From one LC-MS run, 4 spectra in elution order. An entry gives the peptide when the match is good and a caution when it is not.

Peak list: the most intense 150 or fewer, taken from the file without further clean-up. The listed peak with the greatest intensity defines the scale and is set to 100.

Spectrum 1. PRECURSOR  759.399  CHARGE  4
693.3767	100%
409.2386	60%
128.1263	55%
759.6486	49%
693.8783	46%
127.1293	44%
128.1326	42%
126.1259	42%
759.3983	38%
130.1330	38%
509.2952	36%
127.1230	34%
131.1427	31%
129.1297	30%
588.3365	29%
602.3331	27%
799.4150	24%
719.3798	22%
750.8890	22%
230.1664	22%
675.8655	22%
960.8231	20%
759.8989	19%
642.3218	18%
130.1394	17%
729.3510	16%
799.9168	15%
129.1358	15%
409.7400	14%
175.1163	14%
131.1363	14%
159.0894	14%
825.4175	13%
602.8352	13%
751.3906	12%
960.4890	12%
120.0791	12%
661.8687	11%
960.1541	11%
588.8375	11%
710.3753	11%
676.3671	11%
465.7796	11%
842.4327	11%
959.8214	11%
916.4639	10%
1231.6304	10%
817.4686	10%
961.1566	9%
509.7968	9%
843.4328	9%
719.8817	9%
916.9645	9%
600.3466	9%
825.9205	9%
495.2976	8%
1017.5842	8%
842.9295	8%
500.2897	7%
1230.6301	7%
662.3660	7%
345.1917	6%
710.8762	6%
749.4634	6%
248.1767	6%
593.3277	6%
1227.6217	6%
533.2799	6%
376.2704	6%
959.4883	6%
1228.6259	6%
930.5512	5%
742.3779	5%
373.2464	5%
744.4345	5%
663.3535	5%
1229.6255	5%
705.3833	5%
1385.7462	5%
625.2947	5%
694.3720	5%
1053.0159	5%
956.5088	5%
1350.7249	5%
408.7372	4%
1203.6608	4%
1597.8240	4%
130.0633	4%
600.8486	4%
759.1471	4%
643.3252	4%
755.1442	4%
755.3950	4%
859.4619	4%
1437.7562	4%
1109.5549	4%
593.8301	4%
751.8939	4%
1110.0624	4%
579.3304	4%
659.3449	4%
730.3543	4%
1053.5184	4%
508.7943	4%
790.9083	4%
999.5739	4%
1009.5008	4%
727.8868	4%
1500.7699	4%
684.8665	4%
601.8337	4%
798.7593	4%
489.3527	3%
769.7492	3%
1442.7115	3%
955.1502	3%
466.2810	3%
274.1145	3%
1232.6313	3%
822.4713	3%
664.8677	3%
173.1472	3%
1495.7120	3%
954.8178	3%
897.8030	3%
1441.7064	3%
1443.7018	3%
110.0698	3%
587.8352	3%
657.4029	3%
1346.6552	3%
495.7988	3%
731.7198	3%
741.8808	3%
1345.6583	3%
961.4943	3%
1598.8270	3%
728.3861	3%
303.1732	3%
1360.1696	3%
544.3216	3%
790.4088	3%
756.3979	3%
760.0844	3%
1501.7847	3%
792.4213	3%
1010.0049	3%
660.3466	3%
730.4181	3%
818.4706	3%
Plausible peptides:
* [TMT6plex]-DK[TMT6plex]DISWFSPN[Deamidated]GEK[TMT6plex]LSPNQQR (near certain, 99%)
Modified residues: a TMT 6/10/11-plex tag on the N-terminus, a TMT 6/10/11-plex tag on K2, deamidation on N10 and a TMT 6/10/11-plex tag on K13; Calculated mass: 3033.6128 Da; Species: Mus musculus
Ions assigned:
693.3767  y10++
409.2386  b3++
128.1263  reporter
759.6486  parent++++ isotope
693.8783  y10++ isotope
127.1293  reporter
128.1326  reporter
126.1259  reporter
759.3983  parent++++
130.1330  reporter
509.2952  b5++
127.1230  reporter
131.1427  reporter
129.1297  reporter
602.3331  b6++
799.4150  y12++
719.3798  b8++
750.8890  y11++
230.1664  intact tag
675.8655  b7++
759.8989  parent++++ 2nd isotope
642.3218  y5+
130.1394  reporter
729.3510  y6+
799.9168  y12++ isotope
129.1358  reporter
409.7400  b3++ isotope
175.1163  y1+
131.1363  reporter
159.0894  imm. W
825.4175  b10++
602.8352  b6++ isotope
751.3906  y11++ isotope
120.0791  imm. F
710.3753  b8-H2O++
676.3671  b7++ isotope
465.7796  b4++
842.4327  y7+
916.4639  y14++
817.4686  b3+
509.7968  b5++ isotope
843.4328  y7+ isotope
719.8817  b8++ isotope
916.9645  y14++ isotope
600.3466  y8++
825.9205  b10++ isotope
1017.5842  b5+
500.2897  b5-H2O++
345.1917  b1+
710.8762  b8-H2O++ isotope
593.3277  b6-H2O++
533.2799  y12+++
930.5512  b4+
742.3779  y11-NH3++
1385.7462  y10+
625.2947  y5-NH3+
1053.0159  y16++
1350.7249  b7+
1203.6608  b6+
1597.8240  y12+
600.8486  y8++ isotope
643.3252  y5+ isotope
755.1442  parent-NH3++++
755.3950  parent-NH3++++ isotope
1437.7562  b8+
1109.5549  y17++
593.8301  b6-H2O++ isotope
751.8939  y11++ 2nd isotope
1110.0624  y17++ isotope
659.3449  int. N[Deamidated]GEK[TMT6plex]
730.3543  y6+ isotope
1053.5184  y16++ isotope
790.9083  y12-NH3++
999.5739  b5-H2O+
1009.5008  y15++
1500.7699  y11+
684.8665  y10-NH3++
466.2810  b4++ isotope
274.1145  int. SW
664.8677  y9++
657.4029  int. GEK[TMT6plex]L
731.7198  b13+++
741.8808  y11-H2O++
1598.8270  y12+ isotope
303.1732  y2+
544.3216  int. GEK[TMT6plex]
790.4088  y12-H2O++
756.3979  int. PN[Deamidated]GEK[TMT6plex]
1501.7847  y11+ isotope
1010.0049  y15++ isotope
660.3466  int. N[Deamidated]GEK[TMT6plex] isotope
818.4706  b3+ isotope

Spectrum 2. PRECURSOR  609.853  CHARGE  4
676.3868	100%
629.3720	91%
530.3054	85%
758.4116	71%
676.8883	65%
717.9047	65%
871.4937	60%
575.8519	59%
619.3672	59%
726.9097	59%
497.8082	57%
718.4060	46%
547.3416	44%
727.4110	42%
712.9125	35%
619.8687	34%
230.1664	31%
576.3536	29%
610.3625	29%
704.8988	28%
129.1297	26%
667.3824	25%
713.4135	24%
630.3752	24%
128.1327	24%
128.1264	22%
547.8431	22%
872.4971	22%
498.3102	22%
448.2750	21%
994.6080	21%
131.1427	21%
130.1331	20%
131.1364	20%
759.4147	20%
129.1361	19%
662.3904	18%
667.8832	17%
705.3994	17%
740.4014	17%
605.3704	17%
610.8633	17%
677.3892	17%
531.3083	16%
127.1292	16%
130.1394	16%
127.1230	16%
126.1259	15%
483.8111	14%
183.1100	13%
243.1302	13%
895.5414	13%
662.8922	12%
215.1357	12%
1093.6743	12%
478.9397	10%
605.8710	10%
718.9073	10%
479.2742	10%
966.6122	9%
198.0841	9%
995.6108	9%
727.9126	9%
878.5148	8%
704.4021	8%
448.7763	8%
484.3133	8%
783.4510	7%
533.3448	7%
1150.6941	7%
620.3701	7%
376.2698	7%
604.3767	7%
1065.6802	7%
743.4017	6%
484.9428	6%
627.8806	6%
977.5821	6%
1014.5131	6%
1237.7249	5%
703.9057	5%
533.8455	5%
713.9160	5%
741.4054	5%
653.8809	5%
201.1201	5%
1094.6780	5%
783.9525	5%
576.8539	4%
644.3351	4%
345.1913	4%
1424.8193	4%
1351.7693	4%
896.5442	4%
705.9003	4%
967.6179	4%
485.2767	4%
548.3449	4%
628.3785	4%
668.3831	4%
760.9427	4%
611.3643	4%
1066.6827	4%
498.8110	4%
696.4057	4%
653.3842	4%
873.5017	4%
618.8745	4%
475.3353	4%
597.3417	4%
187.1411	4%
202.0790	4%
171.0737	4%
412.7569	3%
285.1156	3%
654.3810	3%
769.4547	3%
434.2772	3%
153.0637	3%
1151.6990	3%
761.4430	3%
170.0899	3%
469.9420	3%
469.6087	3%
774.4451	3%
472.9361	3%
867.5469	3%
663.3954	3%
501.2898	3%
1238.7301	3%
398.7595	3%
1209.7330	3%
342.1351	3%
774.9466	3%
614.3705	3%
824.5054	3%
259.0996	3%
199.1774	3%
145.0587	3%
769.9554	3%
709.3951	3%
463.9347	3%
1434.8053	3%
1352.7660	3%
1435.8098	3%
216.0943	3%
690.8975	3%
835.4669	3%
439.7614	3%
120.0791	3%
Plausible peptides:
* [TMT6plex]-DRLPLAVVGSNTIIEVN[Ammonia-loss]GK[TMT6plex] (likely, 75%)
Ions assigned:
676.3868  b11++
629.3720  y4+
530.3054  y3+
758.4116  y5+
676.8883  b11++ isotope
717.9047  b12-H2O++
871.4937  y6+
575.8519  b9++
619.3672  b10++
726.9097  b12++
497.8082  b7++
718.4060  b12-H2O++ isotope
547.3416  b8++
727.4110  b12++ isotope
619.8687  b10++ isotope
230.1664  intact tag
576.3536  b9++ isotope
129.1297  reporter
667.3824  b11-H2O++
630.3752  y4+ isotope
128.1327  reporter
128.1264  reporter
547.8431  b8++ isotope
872.4971  y6+ isotope
498.3102  b7++ isotope
448.2750  b6++
994.6080  b7+
131.1427  reporter
130.1331  reporter
131.1364  reporter
759.4147  y5+ isotope
129.1361  reporter
667.8832  b11-H2O++ isotope
740.4014  y5-H2O+
677.3892  b11++ 2nd isotope
531.3083  y3+ isotope
127.1292  reporter
130.1394  reporter
127.1230  reporter
126.1259  reporter
243.1302  int. IE
895.5414  b6+
215.1357  int. TI
1093.6743  b8+
718.9073  b12-H2O++ 2nd isotope
966.6122  a7+
198.0841  int. NT-H2O
995.6108  b7+ isotope
727.9126  b12++ 2nd isotope
878.5148  b6-NH3+
448.7763  b6++ isotope
783.4510  b13++
1150.6941  b9+
620.3701  b10++ 2nd isotope
376.2698  y1+
1065.6802  a8+
977.5821  b7-NH3+
1237.7249  b10+
741.4054  y5-H2O+ isotope
1094.6780  b8+ isotope
783.9525  b13++ isotope
576.8539  b9++ 2nd isotope
345.1913  b1+
1351.7693  b11+
896.5442  b6+ isotope
967.6179  a7+ isotope
548.3449  b8++ 2nd isotope
668.3831  b11-H2O++ 2nd isotope
611.3643  y4-H2O+
1066.6827  a8+ isotope
498.8110  b7++ 2nd isotope
873.5017  y6+ 2nd isotope
597.3417  b3-NH3+
187.1411  int. TI-CO
202.0790  int. SN
412.7569  b5++
1151.6990  b9+ isotope
774.4451  b13-H2O++
867.5469  a6+
501.2898  b2+
1238.7301  b10+ isotope
1209.7330  a10+
774.9466  b13-H2O++ isotope
614.3705  b3+
824.5054  b5+
259.0996  int. GSN
145.0587  int. GS
1434.8053  b12-H2O+
1352.7660  b11+ isotope
1435.8098  b12-H2O+ isotope
216.0943  int. NT
439.7614  b6-NH3++

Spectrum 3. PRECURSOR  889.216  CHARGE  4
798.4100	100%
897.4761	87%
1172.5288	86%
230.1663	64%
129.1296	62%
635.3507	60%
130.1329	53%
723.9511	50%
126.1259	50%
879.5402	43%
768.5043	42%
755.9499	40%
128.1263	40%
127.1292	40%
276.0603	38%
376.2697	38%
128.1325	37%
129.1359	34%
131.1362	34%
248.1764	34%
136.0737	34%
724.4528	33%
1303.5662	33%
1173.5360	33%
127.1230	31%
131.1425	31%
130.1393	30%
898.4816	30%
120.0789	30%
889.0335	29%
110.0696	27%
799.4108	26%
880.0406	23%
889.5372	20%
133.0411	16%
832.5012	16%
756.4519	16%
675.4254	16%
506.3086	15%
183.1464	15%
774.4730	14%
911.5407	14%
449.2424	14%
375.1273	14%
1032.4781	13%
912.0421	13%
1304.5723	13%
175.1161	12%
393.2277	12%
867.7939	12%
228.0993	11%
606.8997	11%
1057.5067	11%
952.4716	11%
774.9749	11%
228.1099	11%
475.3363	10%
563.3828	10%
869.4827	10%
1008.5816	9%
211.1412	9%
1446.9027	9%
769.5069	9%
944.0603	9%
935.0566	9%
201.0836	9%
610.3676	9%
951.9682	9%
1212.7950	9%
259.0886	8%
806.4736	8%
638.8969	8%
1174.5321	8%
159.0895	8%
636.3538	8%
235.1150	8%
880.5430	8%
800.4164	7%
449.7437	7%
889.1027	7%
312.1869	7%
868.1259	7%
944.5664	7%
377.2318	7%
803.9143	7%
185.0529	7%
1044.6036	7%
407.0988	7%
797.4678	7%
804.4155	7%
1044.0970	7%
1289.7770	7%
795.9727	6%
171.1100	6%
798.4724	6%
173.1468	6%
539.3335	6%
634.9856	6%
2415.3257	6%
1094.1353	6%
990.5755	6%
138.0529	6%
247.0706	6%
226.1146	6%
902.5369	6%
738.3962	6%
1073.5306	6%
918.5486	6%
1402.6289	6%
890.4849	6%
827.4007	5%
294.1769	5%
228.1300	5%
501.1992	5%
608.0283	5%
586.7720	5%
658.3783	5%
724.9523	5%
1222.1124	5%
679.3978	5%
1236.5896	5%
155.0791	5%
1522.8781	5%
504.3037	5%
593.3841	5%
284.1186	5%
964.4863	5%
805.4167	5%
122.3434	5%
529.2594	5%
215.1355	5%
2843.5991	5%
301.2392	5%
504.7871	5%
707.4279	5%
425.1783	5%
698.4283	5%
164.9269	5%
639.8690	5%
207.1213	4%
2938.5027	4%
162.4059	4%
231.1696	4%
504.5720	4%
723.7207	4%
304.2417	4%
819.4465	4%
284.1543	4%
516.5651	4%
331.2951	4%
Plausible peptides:
* [TMT6plex]-YIEYVC[Carbamidomethyl]DMVAEEPITPHSK[TMT6plex]PM[Oxidation]LVK[TMT6plex] with an M+1 precursor (near certain, 98%)
Modified residues: a TMT 6/10/11-plex tag on the N-terminus, carbamidomethylation on C6, a TMT 6/10/11-plex tag on K19, oxidation on M21 and a TMT 6/10/11-plex tag on K24; Calculated mass: 3551.8687 Da; Species: Mus musculus
Ions assigned:
798.4100  b4+
897.4761  b5+
1172.5288  b7+
230.1663  intact tag
129.1296  reporter
635.3507  b3+
130.1329  reporter
723.9511  y9-CH4SO++
126.1259  reporter
879.5402  y12-CH4SO++
768.5043  y5-CH4SO+
755.9499  y9++
128.1263  reporter
127.1292  reporter
276.0603  int. C[Carbamidomethyl]D
376.2697  y1+
128.1325  reporter
129.1359  reporter
131.1362  reporter
136.0737  imm. Y
724.4528  y9-CH4SO++ isotope
1303.5662  b8+
1173.5360  b7+ isotope
127.1230  reporter
131.1425  reporter
130.1393  reporter
898.4816  b5+ isotope
110.0696  imm. H
799.4108  b4+ isotope
880.0406  y12-CH4SO++ isotope
133.0411  imm. C(cam)
832.5012  y5+
756.4519  y9++ isotope
675.4254  y8-CH4SO++
506.3086  b2+
183.1464  int. PI-CO
774.4730  y10-CH4SO++
911.5407  y12++
449.2424  int. ITPH
375.1273  int. VC[Carbamidomethyl]D
912.0421  y12++ isotope
1304.5723  b8+ isotope
393.2277  b1+
606.8997  y7-CH4SO++
1057.5067  b6+
774.9749  y10-CH4SO++ isotope
475.3363  y2+
869.4827  a5+
211.1412  int. PI
1446.9027  y9-CH4SO+
769.5069  y5-CH4SO+ isotope
201.0836  int. AE
1212.7950  y7-CH4SO+
259.0886  int. EE
806.4736  y10++
638.8969  y7++
1174.5321  b7+ 2nd isotope
636.3538  b3+ isotope
235.1150  int. PH
880.5430  y12-CH4SO++ 2nd isotope
800.4164  b4+ 2nd isotope
312.1869  int. PIT
407.0988  int. C[Carbamidomethyl]DM
797.4678  y10-H2O++
171.1100  int. VA
247.0706  int. DM
902.5369  y12-H2O++
1402.6289  b9+
294.1769  int. PIT-H2O
608.0283  y12+++
724.9523  y9-CH4SO++ 2nd isotope
679.3978  int. PHSK[TMT6plex]
504.3037  y9+++
215.1355  int. IT
707.4279  y8++
207.1213  int. PH-CO
231.1696  intact tag isotope

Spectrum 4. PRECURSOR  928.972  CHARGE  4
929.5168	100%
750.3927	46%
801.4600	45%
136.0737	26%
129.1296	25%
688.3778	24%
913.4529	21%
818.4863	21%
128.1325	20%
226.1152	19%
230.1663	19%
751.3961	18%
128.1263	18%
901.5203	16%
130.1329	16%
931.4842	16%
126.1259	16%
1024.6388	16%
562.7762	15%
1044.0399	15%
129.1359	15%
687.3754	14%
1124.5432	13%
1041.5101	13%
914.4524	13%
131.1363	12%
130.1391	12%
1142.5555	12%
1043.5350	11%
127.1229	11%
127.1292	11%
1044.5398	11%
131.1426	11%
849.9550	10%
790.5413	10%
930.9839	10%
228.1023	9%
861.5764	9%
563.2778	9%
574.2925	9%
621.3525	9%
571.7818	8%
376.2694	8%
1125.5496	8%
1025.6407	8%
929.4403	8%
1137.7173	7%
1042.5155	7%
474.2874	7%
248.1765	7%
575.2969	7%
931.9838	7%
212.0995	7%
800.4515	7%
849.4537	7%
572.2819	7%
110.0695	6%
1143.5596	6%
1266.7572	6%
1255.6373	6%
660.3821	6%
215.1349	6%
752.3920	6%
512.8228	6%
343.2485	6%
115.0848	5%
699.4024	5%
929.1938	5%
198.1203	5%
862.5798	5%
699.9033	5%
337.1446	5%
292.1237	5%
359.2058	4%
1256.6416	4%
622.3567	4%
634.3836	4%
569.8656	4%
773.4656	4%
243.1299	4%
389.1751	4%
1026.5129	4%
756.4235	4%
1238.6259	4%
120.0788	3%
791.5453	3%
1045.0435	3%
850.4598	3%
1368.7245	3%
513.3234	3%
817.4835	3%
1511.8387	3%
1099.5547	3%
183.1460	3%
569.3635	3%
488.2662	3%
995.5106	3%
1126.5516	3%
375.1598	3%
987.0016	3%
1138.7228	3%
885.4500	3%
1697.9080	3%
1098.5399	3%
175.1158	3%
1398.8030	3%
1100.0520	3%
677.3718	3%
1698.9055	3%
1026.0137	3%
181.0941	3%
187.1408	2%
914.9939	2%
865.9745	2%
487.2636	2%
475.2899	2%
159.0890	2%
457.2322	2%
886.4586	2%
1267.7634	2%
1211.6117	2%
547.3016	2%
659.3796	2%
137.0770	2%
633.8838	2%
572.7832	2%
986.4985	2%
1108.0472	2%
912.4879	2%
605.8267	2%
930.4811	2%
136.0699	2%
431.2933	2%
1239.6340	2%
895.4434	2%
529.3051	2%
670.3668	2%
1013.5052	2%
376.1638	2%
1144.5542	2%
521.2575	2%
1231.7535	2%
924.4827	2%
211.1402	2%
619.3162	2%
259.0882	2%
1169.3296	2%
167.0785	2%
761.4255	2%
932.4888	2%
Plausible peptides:
* [TMT6plex]-LMFEYQTLLEEPQYGENMEIYAGK[TMT6plex]K[TMT6plex] with an M+1 precursor (near certain, 98%)
Modified residues: a TMT 6/10/11-plex tag on the N-terminus, a TMT 6/10/11-plex tag on K24 and a TMT 6/10/11-plex tag on K25; Calculated mass: 3710.9184 Da; Species: Mus musculus
Ions assigned:
750.3927  b4+
136.0737  imm. Y
129.1296  reporter
913.4529  b5+
128.1325  reporter
226.1152  int. PQ
230.1663  intact tag
751.3961  b4+ isotope
128.1263  reporter
130.1329  reporter
931.4842  y12++ isotope
126.1259  reporter
1024.6388  y5+
1044.0399  y14++ isotope
129.1359  reporter
1124.5432  b7-H2O+
1041.5101  b6+
914.4524  b5+ isotope
131.1363  reporter
130.1391  reporter
1142.5555  b7+
1043.5350  y14++
127.1229  reporter
127.1292  reporter
1044.5398  y14++ 2nd isotope
131.1426  reporter
849.9550  y11++ isotope
790.5413  y3+
930.9839  y12++
861.5764  y4+
621.3525  b3+
376.2694  y1+
1125.5496  b7-H2O+ isotope
1025.6407  y5+ isotope
1137.7173  y6+
1042.5155  b6+ isotope
474.2874  b2+
931.9838  y12++ 2nd isotope
849.4537  y11++
1143.5596  b7+ isotope
1266.7572  y7+
1255.6373  b8+
215.1349  int. TL
512.8228  y5++
343.2485  b1+
699.4024  y8++
198.1203  int. PQ-CO
862.5798  y4+ isotope
699.9033  y8++ isotope
292.1237  int. YQ
1256.6416  b8+ isotope
622.3567  b3+ isotope
634.3836  y7++ isotope
569.8656  y6++ isotope
243.1299  int. LE
389.1751  int. PQY
756.4235  y9++
120.0788  imm. F
791.5453  y3+ isotope
1045.0435  y14++ 3rd isotope
850.4598  y11++ 2nd isotope
1368.7245  b9+
513.3234  y5++ isotope
1511.8387  y9+
1099.5547  y15-NH3++
569.3635  y6++
1126.5516  b7-H2O+ 2nd isotope
987.0016  y13-NH3++ isotope
1138.7228  y6+ isotope
1697.9080  y11+
1100.0520  y15-NH3++ isotope
1698.9055  y11+ isotope
187.1408  int. TL-CO
475.2899  b2+ isotope
1267.7634  y7+ isotope
137.0770  imm. Y isotope
633.8838  y7++
986.4985  y13-NH3++
431.2933  y4++
895.4434  b5-H2O+
1144.5542  b7+ 2nd isotope
259.0882  int. EE
932.4888  y12++ 3rd isotope

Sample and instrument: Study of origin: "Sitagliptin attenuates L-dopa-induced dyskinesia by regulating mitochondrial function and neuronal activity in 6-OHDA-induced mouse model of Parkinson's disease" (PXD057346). The sample was sourced from Mus musculus. Striatal proteins digested on S-Trap with trypsin/LysC, TMT 11-plex labelled, pooled, high-pH reversed-phase fractionated into 24 fractions; nanoLC on C18 with Orbitrap Exploris 240 plus FAIMS Pro (CV -45/-60), HCD MS/MS. Sample details: run type: fraction series; material: striatum; mixed conditions: vehicle + L-dopa and sitagliptin + L-dopa; fraction: fraction 07. The proteins were cleaved with trypsin. Setup: Orbitrap Exploris 240, HCD.